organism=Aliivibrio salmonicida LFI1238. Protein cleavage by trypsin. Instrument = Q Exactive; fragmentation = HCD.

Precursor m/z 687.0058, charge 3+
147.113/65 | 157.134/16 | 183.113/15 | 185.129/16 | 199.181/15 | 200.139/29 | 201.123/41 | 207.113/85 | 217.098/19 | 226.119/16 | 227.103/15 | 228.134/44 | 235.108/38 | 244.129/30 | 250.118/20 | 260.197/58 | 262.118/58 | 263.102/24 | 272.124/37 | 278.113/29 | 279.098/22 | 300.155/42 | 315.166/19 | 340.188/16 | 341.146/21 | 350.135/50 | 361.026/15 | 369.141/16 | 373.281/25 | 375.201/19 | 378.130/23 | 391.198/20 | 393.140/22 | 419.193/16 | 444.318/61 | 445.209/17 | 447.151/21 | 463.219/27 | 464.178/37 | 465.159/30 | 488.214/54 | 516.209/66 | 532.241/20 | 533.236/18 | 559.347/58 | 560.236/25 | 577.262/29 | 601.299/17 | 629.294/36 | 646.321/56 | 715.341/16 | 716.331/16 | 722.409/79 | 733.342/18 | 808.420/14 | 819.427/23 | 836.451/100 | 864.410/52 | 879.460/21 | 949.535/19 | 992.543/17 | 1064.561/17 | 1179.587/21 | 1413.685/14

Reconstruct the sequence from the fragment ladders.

Precursor at m/z 687.0058 and 3+, hence neutral mass 2057.996 Da.

y ladder (C-terminus first), start = water + proton (19.018):
y1 147.113: +128.095 = K
y2 260.197: +113.084 = L/I
y3 373.281: +113.084 = L/I
y4 444.318: +71.037 = A
y5 559.347: +115.029 = D
y6 722.409: +163.062 = Y
y7 836.451: +114.042 = N
y8 949.535: +113.084 = L/I
y9 1064.561: +115.026 = D
y10 1179.587: +115.026 = D
y12 1413.685: +234.098 = possibly A + Y, or F + S, or H + P
MH+ minus the last y ion: 645.32 = an open gap

Stepping through the b ions from the N-terminus, beginning from a proton (1.007):
b 272.124: +271.117 = possibly D + R
b 419.193: +147.069 = F
b 533.236: +114.043 = N
b 646.321: +113.085 = L/I

These singly charged ions give only part of the sequence: <271.117>FNL<234.098>DDLNYDALLK. L is written for L/I.

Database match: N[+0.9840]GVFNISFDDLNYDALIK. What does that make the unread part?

N[+0.9840]GV weighs 271.117, for the gap of 271.117.
SF weighs 234.100, for the gap of 234.098.
Its calculated mass is 2057.995 Da, and the precursor gives 2057.996.

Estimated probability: 90%
Fragment ions: 147.113 (y1), 157.134 (int AL-CO), 183.113 (int IS-H2O), 185.129 (int AL), 200.139 (int NI-CO), 201.123 (int IS), 207.113 (int SF-CO), 217.098 (int SF-H2O), 228.134 (int NI), 235.108 (int SF), 244.129 (a3), 250.118 (int NY-CO), 260.197 (y2), 262.118 (int FN), 263.102 (int FD), 272.124 (b3), 278.113 (int NY), 279.098 (int YD), 300.155 (int DAL), 315.166 (int NIS), 350.135 (int SFD), 373.281 (y3), 375.201 (int FNI), 378.130 (int FDD), 391.198 (a4), 393.140 (int NYD), 419.193 (b4), 444.318 (y4), 463.219 (int ISFD), 464.178 (int NYDA), 465.159 (int SFDD), 516.209 (b5-NH3), 533.236 (b5), 559.347 (y5), 629.294 (b6-NH3), 646.321 (b6), 715.341 (b7-H2O), 716.331 (b7-NH3), 722.409 (y6), 819.427 (y7-NH3), 836.451 (y7), 949.535 (y8), 1064.561 (y9), 1179.587 (y10), 1413.685 (y12)